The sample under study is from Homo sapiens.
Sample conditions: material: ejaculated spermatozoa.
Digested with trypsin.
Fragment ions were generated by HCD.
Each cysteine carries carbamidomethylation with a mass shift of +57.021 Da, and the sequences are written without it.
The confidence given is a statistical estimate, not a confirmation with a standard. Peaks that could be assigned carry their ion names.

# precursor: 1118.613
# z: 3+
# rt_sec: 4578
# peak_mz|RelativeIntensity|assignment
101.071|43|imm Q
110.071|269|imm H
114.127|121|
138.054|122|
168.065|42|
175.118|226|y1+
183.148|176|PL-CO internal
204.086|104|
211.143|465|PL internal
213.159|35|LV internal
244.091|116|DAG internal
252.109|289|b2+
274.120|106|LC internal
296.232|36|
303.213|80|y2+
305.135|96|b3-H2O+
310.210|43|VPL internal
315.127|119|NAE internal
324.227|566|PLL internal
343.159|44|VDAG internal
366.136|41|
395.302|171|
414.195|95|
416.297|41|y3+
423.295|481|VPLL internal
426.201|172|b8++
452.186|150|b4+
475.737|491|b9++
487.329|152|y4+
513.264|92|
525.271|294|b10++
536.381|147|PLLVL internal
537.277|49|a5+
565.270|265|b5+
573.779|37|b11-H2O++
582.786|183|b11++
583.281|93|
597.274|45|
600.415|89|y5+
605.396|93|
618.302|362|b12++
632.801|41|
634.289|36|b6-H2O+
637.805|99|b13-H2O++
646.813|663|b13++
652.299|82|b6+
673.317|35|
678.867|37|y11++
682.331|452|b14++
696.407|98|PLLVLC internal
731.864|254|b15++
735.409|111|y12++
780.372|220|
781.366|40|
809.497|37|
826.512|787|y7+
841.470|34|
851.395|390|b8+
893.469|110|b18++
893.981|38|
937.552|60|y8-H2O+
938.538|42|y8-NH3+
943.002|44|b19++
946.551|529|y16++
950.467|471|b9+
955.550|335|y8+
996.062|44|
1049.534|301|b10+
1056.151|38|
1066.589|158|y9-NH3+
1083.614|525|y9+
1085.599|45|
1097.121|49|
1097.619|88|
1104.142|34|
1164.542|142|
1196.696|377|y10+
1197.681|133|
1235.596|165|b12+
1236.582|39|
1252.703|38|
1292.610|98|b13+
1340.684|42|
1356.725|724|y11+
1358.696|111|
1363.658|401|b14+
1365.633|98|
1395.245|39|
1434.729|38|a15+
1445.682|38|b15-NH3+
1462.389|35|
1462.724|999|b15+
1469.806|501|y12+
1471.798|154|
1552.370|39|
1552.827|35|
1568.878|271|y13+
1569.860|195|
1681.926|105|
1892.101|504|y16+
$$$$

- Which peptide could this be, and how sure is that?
  HNAELSQAVVDAGAVPLLVLCIQEPEIALKR, very high, 99%

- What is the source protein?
  Sperm-associated antigen 6 (SPAG6, O75602), residues 155 to 185.

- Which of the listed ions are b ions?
  b2, b4, b5, b6, b8, b9, b10, b11, b12, b13, b14, b15, b18 and b19.

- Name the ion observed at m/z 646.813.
  m/z 646.813 represents b13++, namely the first 13 residues (HNAELSQAVVDAG), charge 2+.

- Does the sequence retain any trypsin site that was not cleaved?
  1: after K30.